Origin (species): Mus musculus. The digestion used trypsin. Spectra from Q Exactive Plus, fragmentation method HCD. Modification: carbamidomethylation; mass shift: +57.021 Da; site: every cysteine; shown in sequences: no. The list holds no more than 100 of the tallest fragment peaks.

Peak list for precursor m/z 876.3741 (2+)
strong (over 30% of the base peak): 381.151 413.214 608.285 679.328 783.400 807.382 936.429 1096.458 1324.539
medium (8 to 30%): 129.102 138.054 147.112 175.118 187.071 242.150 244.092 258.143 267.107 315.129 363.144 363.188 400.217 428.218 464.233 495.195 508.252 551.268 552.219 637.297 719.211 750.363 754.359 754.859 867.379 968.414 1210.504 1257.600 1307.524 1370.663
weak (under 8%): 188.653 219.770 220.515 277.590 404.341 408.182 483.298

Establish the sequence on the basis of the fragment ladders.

The precursor, m/z 876.3741 with charge state 2+, has neutral mass 1750.734 Da.

y series, read from the C-terminus, starting from water plus a proton (19.018):
y1 147.112: +128.094 = K
y3 363.188: +216.076 = a gap, perhaps D + T, or E + S
y4 464.233: +101.045 = T
y5 551.268: +87.035 = S
y6 608.285: +57.017 = G
y7 679.328: +71.043 = A
y8 750.363: +71.035 = A
y9 807.382: +57.019 = G
y10 936.429: +129.047 = E
y11 1096.458: +160.029 = C(+57.02)
y12 1210.504: +114.046 = N
y13 1324.539: +114.035 = N
MH+ - last y ion: 427.20 = residues left unassigned

Stepping through the b ions from the N-terminus, beginning from a proton (1.007):
b 187.071: +186.064 = a gap, perhaps W, or A + D, or E + G
b 315.129: +128.058 = a gap, perhaps Q, or A + G
b 428.218: +113.089 = L/I

Reading, N- to C-terminus: [186.064][128.058]LNNCEGAAGST[216.076]K (unresolved stretches are given as masses). I and L are not distinguished.

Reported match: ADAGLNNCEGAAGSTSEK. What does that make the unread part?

AD accounts for the 186.064 gap (calc. 186.064).
AG accounts for the 128.058 gap (calc. 128.059).
SE accounts for the 216.076 gap (calc. 216.075).
Its calculated mass is 1750.743 Da, and the precursor gives 1750.734.

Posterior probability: 90%
Peak identities: 129.10 -> y1-H2O, 147.11 -> y1, 187.07 -> b2, 242.15 -> internal AGL, 244.09 -> internal DAG, 258.14 -> y2-H2O, 315.13 -> b4, 363.19 -> y3, 400.22 -> a5, 428.22 -> b5, 464.23 -> y4, 551.27 -> y5, 608.29 -> y6, 679.33 -> y7, 750.36 -> y8, 807.38 -> y9, 867.38 -> prec-H2O²⁺, 936.43 -> y10, 1096.46 -> y11, 1210.50 -> y12, 1307.52 -> y13-NH3, 1324.54 -> y13